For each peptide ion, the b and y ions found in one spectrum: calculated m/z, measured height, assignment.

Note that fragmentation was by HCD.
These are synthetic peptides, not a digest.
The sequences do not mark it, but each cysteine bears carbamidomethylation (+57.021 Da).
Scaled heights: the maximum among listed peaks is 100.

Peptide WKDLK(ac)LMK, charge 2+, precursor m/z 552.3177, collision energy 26
[147.113, 9] y1
[278.153, 7] y2
[315.182, 11] b2
[391.237, 5] y3
[413.745, 2] b6 2+
[430.208, 4] b3
[459.278, 16] y7 2+
[561.343, 6] y4
[674.427, 11] y5
[713.398, 2] b5
[789.454, 100] y6
[826.482, 6] b6
[917.549, 21] y7
[957.523, 7] b7

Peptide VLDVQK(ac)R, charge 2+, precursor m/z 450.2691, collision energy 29
[175.119, 7] y1
[213.160, 14] b2
[286.679, 2] y4 2+
[328.187, 12] b3
[345.224, 8] y2
[400.735, 1] y6 2+
[473.283, 20] y3
[572.352, 24] y4
[687.378, 100] y5
[800.462, 18] y6

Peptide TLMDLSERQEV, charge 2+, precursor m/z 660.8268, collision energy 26
[118.086, 3] y1
[215.139, 68] b2
[461.206, 17] b4
[531.289, 8] y4
[537.766, 4] b9 2+
[553.761, 13] y9 2+
[574.291, 3] b5
[602.287, 11] b10 2+
[747.363, 55] y6
[860.447, 33] y7
[946.466, 6] b8
[975.474, 58] y8
[1074.525, 7] b9
[1106.515, 100] y9
[1203.567, 2] b10

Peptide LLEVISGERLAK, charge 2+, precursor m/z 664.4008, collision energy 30
[147.113, 28] y1
[218.150, 8] y2
[227.175, 75] b2
[331.234, 3] y3
[356.218, 83] b3
[437.261, 7] y8 2+
[455.286, 41] b4
[486.795, 10] y9 2+
[487.335, 5] y4
[551.317, 45] y10 2+
[568.370, 5] b5
[607.859, 30] y11 2+
[616.378, 4] y5
[655.403, 13] b6
[673.399, 36] y6
[760.431, 100] y7
[873.515, 95] y8
[972.584, 45] y9
[997.568, 5] b9
[1101.626, 56] y10
[1110.652, 4] b10
[1181.689, 6] b11
[1214.710, 4] y11

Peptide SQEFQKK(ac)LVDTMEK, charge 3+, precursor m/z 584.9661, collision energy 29
[147.113, 11] y1
[216.098, 44] b2
[276.155, 6] y2
[345.140, 13] b3
[361.673, 2] y6 2+
[407.196, 6] y3
[459.738, 11] b7 2+
[503.268, 2] y8 2+
[508.244, 27] y4
[516.280, 2] b8 2+
[567.315, 21] y9 2+
[620.267, 4] b5
[623.271, 36] y5
[631.345, 11] y10 2+
[704.879, 47] y11 2+
[722.339, 51] y6
[748.362, 2] b6
[769.400, 100] y12 2+
[833.429, 2] y13 2+
[835.423, 29] y7
[918.468, 11] b7
[1005.529, 14] y8
[1031.552, 5] b8
[1133.623, 6] y9

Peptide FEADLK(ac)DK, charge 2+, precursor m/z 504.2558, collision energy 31
[147.113, 5] y1
[262.140, 10] y2
[277.118, 42] b2
[348.155, 3] b3
[432.245, 22] y3
[463.182, 1] b4
[545.329, 27] y4
[660.356, 20] y5
[731.393, 100] y6
[860.436, 25] y7

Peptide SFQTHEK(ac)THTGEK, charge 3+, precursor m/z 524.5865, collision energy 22
[147.113, 4] y1
[235.108, 22] b2
[286.145, 2] y5 2+
[363.166, 4] b3
[421.722, 2] y7 2+
[434.225, 3] y4
[450.714, 2] b7 2+
[464.214, 2] b4
[486.243, 4] y8 2+
[501.238, 1] b8 2+
[554.773, 14] y9 2+
[569.767, 3] b9 2+
[571.283, 2] y5
[605.297, 44] y10 2+
[620.291, 1] b10 2+
[669.326, 100] y11 2+
[672.331, 3] y6
[713.323, 16] b12 2+
[730.315, 1] b6
[742.860, 7] y12 2+

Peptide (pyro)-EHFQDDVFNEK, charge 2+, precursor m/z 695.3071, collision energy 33
[147.113, 8] y1
[249.098, 100] b2
[276.155, 8] y2
[390.198, 17] y3
[396.167, 26] b3
[524.225, 10] b4
[537.267, 17] y4
[636.335, 9] y5
[639.252, 8] b5
[751.362, 7] y6
[754.279, 25] b6
[853.348, 12] b7
[866.389, 13] y7
[994.448, 9] y8
[1000.416, 3] b8
[1114.459, 2] b9
[1141.516, 13] y9

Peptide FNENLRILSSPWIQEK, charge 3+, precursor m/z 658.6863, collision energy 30
[147.113, 22] y1
[262.119, 36] b2
[276.155, 6] y2
[387.698, 14] b6 2+
[400.719, 72] y6 2+
[404.214, 19] y3
[444.240, 17] b7 2+
[517.298, 26] y4
[678.885, 17] y11 2+
[703.377, 21] y5
[735.427, 19] y12 2+
[774.389, 15] b6
[792.449, 40] y13 2+
[800.430, 79] y6
[856.970, 100] y14 2+
[887.462, 43] y7
[913.992, 100] y15 2+
[974.494, 57] y8
[1000.557, 7] b8
[1087.578, 18] y9
[1174.621, 17] b10

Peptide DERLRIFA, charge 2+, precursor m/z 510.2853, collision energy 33
[237.123, 10] y2
[245.077, 3] b2
[335.685, 9] b5 2+
[388.250, 14] y6 2+
[392.227, 2] b6 2+
[401.178, 2] b3
[452.772, 100] y7 2+
[465.761, 4] b7 2+
[506.309, 2] y4
[619.393, 8] y5

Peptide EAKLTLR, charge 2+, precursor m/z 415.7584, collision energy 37
[175.119, 48] y1
[201.087, 1] b2
[288.203, 12] y2
[315.719, 6] y5 2+
[351.237, 1] y6 2+
[389.251, 65] y3
[442.266, 1] b4
[502.335, 100] y4
[630.430, 21] y5
[701.467, 4] y6

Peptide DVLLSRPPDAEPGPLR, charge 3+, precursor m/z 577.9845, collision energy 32
[175.119, 5] y1
[215.103, 36] b2
[270.169, 11] y5 2+
[328.187, 15] b3
[385.256, 2] y3
[441.271, 1] b4
[442.277, 3] y4
[524.775, 8] y10 2+
[539.330, 32] y5
[602.825, 6] y11 2+
[646.341, 67] y12 2+
[668.373, 1] y6
[684.404, 2] b6
[702.883, 86] y13 2+
[739.410, 10] y7
[759.425, 100] y14 2+
[951.489, 2] y9
[1048.542, 7] y10
[1193.616, 1] b11